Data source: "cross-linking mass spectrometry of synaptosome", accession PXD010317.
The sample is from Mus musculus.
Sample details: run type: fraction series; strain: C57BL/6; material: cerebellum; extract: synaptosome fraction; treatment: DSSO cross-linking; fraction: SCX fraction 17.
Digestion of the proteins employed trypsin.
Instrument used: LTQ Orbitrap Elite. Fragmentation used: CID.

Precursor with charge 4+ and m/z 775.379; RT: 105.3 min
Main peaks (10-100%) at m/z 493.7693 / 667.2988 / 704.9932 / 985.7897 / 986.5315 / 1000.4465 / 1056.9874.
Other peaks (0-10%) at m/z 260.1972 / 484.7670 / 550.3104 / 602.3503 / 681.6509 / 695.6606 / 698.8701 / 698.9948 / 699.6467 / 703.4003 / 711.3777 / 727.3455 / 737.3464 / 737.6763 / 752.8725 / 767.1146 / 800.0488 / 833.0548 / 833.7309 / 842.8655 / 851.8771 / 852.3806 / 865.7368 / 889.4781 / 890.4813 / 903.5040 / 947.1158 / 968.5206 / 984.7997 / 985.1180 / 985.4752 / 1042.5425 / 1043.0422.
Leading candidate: APETSRSDEC(cam)RGPASTPAELPWTNIDLK (90%)
Mods: carbamidomethylation on C10 | Molecular formula: C131H208N38O47S | Matched intensity: 84% | Backbone bonds with an ion: 8 of 27 | Precursor neutral mass: 3097.487 Da | Residues the ladder does not order: A1-T16, P17-E19, N24-D26
Annotation: y2 at 260.1972 | y8-H2O++ at 484.7670 | y8++ at 493.7693 | y9++ at 550.3104 | y5 at 602.3503 | b19+++ at 667.2988 | y6 at 703.4003 | b20+++ at 704.9932 | int. PWTNID at 727.3455 | b21+++ at 737.3464 | b21+++ iso1 at 737.6763 | b23+++ at 833.0548 | b16-H2O++ at 842.8655 | b16++ at 851.8771 | b16++ iso1 at 852.3806 | y7 at 889.4781 | y7 iso1 at 890.4813 | y8-H2O at 968.5206 | b27+++ at 984.7997 | y8 at 986.5315 | b19++ at 1000.4465 | b20++ at 1056.9874